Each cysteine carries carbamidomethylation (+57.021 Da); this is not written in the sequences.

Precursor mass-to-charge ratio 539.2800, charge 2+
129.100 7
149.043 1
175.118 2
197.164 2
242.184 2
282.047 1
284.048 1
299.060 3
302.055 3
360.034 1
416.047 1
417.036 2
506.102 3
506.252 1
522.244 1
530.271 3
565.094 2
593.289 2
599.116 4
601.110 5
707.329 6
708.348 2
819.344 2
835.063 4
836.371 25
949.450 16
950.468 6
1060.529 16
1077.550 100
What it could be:
  KLENSTTER | confident, 99%
Precursor mass error: -0.7 ppm
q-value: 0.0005
Protein: Eukaryotic translation initiation factor 4G1, isoform B (eIF4G1, A8DZ29)
Order taken from the database: T6-E8
Explained peaks:
175.12,y1
506.25,y4
593.29,y5
707.33,y6
836.37,y7
949.45,y8
242.18,b2
819.34,y7-NH3
530.27,precursor-H2O++
1077.55,precursor

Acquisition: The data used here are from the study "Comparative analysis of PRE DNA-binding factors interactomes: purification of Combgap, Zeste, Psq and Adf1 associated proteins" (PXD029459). The sample under study is from Drosophila melanogaster. The sample: strain: S2 cells; material: nuclear extract; extract: immunoprecipitation eluate. Enzymatic digestion was performed using trypsin. The peptides were measured on Orbitrap Fusion Lumos.